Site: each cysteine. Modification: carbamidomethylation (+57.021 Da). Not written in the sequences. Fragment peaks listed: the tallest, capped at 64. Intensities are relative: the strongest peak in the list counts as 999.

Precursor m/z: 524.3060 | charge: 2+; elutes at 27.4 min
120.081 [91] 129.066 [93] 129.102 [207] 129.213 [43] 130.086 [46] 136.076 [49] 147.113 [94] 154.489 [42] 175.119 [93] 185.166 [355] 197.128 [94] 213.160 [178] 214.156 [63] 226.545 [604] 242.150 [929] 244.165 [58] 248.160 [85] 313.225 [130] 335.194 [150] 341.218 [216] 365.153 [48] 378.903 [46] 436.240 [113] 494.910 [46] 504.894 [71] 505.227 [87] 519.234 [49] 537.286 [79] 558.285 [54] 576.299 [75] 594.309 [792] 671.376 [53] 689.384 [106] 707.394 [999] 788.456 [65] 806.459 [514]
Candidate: GAIVIGTTSTK
Certainty: 0.99
Modified residues: none; Calculated monoisotopic mass: 1046.5972 Da; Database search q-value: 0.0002; Residues whose order the peaks leave open: G1-A2
Fragment assignments: 129.07 [b2], 129.10 [y1-H2O], 130.09 [y1-NH3], 147.11 [y1], 185.17 [internal-IV-CO], 213.16 [internal-IV], 214.16 [a3], 242.15 [b3], 248.16 [y2], 313.23 [a4], 335.19 [y3], 341.22 [b4], 436.24 [y4], 537.29 [y5], 576.30 [y6-H2O], 594.31 [y6], 689.38 [y7-H2O], 707.39 [y7], 788.46 [y8-H2O], 806.46 [y8]

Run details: This one is from Fomitopsis pinicola. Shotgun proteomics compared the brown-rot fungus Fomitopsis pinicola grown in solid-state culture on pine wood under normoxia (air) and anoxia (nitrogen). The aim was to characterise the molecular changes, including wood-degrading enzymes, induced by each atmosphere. Proteins were digested with trypsin. Analysis was carried out on Orbitrap Exploris 480.